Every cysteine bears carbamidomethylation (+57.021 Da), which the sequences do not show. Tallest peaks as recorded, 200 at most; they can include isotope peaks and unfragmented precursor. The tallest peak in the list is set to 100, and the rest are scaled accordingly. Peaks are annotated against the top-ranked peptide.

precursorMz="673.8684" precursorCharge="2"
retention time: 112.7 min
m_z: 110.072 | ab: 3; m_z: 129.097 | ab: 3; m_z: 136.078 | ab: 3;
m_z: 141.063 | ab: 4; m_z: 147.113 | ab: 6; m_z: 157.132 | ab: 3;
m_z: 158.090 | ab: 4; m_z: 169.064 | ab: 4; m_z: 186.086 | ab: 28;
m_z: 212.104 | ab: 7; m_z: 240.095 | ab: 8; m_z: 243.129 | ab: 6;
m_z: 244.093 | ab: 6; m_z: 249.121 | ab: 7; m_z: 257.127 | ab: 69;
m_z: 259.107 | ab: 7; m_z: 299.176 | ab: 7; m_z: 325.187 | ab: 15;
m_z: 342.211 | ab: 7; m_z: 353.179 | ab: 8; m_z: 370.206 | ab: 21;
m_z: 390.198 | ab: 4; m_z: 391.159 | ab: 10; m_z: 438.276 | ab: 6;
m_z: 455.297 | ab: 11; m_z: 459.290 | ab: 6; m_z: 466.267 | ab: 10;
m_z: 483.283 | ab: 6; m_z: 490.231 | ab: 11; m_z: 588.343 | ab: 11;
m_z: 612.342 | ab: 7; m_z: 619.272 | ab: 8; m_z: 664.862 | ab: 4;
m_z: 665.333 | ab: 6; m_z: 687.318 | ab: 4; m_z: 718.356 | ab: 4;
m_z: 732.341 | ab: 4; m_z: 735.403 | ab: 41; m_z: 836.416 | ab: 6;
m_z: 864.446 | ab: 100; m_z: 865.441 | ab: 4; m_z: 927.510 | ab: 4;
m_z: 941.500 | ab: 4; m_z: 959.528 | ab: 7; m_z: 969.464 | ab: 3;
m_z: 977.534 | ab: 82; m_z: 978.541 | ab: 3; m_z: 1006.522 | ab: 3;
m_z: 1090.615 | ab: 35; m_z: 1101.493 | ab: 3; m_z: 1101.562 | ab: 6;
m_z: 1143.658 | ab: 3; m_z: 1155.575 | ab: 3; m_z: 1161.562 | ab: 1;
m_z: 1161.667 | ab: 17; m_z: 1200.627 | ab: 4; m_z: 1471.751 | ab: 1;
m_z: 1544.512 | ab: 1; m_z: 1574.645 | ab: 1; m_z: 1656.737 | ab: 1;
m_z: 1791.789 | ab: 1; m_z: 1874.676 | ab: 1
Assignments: 864.446 [y7], 977.534 [y8], 257.127 [b3], 735.403 [y6], 1090.615 [y9], 186.086 [b2], 370.206 [b4], 1161.667 [y10], 455.297 [a5], 490.231 [int FENV], 588.343 [y5], 391.159 [int FEN], 466.267 [b5-NH3], 240.095 [b3-NH3], 353.179 [b4-NH3], 342.211 [a4], 612.342 [b6], 959.528 [y8-H2O], 147.113 [y1], 244.093 [int EN], 459.290 [y4], 483.283 [b5], 1101.562 [b10], 158.090 [a2], 169.064 [b2-NH3], 664.862 [precursor-H2O^2+], 1200.627 [b11], 978.541 [y8 13C], 1143.658 [y10-H2O]
Best match: ANALLEFENVVK [99%]
Modified residues: none
Calculated monoisotopic mass: 1345.7242 Da
Precursor error: -1.4 ppm
Intensity explained: 79%
Cleavages seen: 9 of 11
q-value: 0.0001
Measured neutral mass: 1345.722 Da
Residues whose order the peaks leave open: A1-N2, N9-V10

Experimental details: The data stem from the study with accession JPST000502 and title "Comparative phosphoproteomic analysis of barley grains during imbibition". The sample: organism: Hordeum vulgare; strain: Golden Promise; material: embryo; extract: phosphopeptide enrichment (HAMMOC, titania). Protease: trypsin. Run on TripleTOF 5600.